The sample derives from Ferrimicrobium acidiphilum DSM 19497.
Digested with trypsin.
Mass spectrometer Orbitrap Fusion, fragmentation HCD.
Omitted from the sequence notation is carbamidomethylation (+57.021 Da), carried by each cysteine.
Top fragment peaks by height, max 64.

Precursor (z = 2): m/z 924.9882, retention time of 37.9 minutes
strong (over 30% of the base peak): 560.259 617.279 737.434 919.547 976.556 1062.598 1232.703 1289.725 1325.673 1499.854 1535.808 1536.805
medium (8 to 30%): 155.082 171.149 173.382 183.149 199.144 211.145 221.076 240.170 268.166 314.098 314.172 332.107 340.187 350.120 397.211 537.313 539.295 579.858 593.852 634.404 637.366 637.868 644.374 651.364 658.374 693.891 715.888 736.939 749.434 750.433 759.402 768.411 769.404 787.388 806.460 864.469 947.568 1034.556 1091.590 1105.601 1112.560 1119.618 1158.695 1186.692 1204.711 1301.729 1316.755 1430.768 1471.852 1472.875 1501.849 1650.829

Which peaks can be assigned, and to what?
* 155.08 = int. GP
* 171.15 = a2
* 183.15 = int. PL-CO
* 199.14 = b2
* 211.15 = int. PL
* 221.08 = y2
* 268.17 = int. PLG
* 314.17 = b3
* 332.11 = y3-H2O
* 340.19 = int. PIE
* 350.12 = y3
* 397.21 = int. GPIE
* 560.26 = y5
* 617.28 = y6
* 634.40 = int. PLGRPI
* 693.89 = b14++
* 737.43 = b7
* 750.43 = b15++
* 759.40 = y15-H2O++
* 768.41 = y15++
* 787.39 = y8
* 947.57 = b9
* 1062.60 = b10
* 1119.62 = b11
* 1204.71 = a12
* 1232.70 = b12
* 1289.73 = b13
* 1325.67 = y13
* 1499.85 = b15
* 1535.81 = y15
* 1536.81 = y15 13C
* 1650.83 = y16

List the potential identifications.
VVDPLGRPIDGLGPIESD
Probability correct: 99%